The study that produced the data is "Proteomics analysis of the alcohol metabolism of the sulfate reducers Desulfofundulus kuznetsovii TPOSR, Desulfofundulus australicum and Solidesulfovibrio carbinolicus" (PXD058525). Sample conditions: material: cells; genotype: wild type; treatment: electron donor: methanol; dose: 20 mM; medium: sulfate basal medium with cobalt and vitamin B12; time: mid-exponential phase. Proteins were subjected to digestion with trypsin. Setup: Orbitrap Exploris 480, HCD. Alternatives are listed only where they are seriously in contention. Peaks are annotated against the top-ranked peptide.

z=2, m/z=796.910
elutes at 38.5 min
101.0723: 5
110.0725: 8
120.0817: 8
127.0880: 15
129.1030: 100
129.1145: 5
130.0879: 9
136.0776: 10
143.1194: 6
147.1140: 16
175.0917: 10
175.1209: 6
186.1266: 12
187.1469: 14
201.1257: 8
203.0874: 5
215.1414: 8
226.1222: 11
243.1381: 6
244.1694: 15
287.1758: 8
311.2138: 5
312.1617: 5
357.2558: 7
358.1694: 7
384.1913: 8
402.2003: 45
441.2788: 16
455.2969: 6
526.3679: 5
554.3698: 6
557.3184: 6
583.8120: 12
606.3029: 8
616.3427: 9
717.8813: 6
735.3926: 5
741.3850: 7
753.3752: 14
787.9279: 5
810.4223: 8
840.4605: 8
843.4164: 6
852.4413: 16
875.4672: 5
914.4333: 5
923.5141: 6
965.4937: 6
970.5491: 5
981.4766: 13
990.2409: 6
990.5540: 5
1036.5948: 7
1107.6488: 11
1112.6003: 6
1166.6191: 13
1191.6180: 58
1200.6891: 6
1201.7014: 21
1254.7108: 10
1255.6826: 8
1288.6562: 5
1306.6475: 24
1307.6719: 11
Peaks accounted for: 147.1140 y1 +K, 606.3029 y5, 753.3752 y6 +F, 852.4413 y7 +V, 981.4766 y8 +E, 1191.6180 y10 +PL, 1306.6475 y11 +D, 717.8813 y12++ +K, 287.1758 b3 +TGK, 402.2003 b4 +D, 741.3850 b7 +PLE, 840.4605 b8 +V, 129.1030 y1-H2O, 130.0879 y1-NH3, 1288.6562 y11-H2O, 384.1913 b4-H2O, 101.0723 imm. Q, 120.0817 imm. F
Matches:
1. TGKDPLEVFEQAMK (high, 99%)
Modifications: none | Formula: C70H113N17O23S | Bond coverage: 8 of 13 | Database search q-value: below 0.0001 | Stretches of unproven order: T1-G2, P5-L6, E10-M13